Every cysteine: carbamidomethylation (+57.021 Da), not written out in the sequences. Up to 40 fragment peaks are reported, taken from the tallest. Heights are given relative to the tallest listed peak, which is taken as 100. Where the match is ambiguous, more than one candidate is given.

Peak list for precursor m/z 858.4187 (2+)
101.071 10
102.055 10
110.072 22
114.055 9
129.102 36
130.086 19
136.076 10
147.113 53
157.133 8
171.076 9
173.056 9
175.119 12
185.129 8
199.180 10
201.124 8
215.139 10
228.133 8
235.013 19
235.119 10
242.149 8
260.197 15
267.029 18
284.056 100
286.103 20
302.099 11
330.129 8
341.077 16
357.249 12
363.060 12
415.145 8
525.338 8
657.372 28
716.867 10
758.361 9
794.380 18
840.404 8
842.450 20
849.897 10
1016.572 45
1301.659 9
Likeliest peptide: (+42.01)-AGDESGTTLGQPHLYK
Estimated confidence: 0.90
Modified residues: acetylation on the N-terminus
Calculated mass: 1714.8162 Da
Mass error: +3.9 ppm
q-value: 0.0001
Protein match: Eukaryotic translation initiation factor 2 subunit 3 (eif2s3, F1QGW6)
Protein positions: 2-17
Taxon: Danio rerio
Order not shown by the fragments: S5-L9, G10-Q11, P12-Y15
Assignments:
imm(Q)	101.071
imm(E)	102.055
imm(H)	110.072
b1	114.055
y1-H2O	129.102
y1-NH3	130.086
imm(Y)	136.076
y1	147.113
b2	171.076
b3	286.103
int. GDE	302.099
b4	415.145
y5	657.372
y7	842.450
precursor-NH3++	849.897

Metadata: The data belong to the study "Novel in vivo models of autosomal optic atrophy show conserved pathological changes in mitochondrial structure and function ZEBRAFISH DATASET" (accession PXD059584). Organism of origin: Danio rerio. The sample: material: larval heads. Proteins were digested with trypsin. The mass spectrometer was Q Exactive. Fragments with a clear isotope pattern were recalculated as singly charged ions.